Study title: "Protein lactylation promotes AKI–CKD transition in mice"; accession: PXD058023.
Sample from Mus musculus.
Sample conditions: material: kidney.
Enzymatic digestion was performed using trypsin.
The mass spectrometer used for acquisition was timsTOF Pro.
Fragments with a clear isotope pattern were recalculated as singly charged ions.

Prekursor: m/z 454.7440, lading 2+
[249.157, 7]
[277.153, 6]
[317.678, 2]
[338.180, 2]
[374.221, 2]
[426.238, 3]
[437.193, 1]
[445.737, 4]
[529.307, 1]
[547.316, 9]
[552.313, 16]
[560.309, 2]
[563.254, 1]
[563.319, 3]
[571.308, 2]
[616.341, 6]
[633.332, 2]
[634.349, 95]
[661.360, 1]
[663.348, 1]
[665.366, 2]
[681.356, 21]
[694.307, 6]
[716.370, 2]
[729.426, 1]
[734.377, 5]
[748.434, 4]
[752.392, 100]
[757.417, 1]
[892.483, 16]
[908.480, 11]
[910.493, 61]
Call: GVAEK(+86.04)YR [highly likely, 90%]
Formula: C40H65N11O13
Error: -3.2 ppm
Protein match: Vacuolar protein sorting-associated protein 45 (Vps45, P97390)
Location: 414-420
Taxon: Mus musculus
Neutral mass: 907.473 Da
Residues whose order the peaks leave open: none
Fragment annotation:
[249.157, 7] ?
[277.153, 6] b5-H2O++
[317.678, 2] ?
[338.180, 2] y2+
[374.221, 2] ?
[426.238, 3] y6++
[437.193, 1] ?
[445.737, 4] precursor-H2O++
[529.307, 1] ?
[547.316, 9] ?
[552.313, 16] y3+
[560.309, 2] ?
[563.254, 1] ?
[563.319, 3] ?
[571.308, 2] b5+
[616.341, 6] ?
[633.332, 2] ?
[634.349, 95] ?
[661.360, 1] ?
[663.348, 1] y4-H2O+
[665.366, 2] ?
[681.356, 21] y4+
[694.307, 6] ?
[716.370, 2] ?
[729.426, 1] ?
[734.377, 5] b6+
[748.434, 4] ?
[752.392, 100] y5+
[757.417, 1] ?
[892.483, 16] ?
[908.480, 11] precursor+
[910.493, 61] ?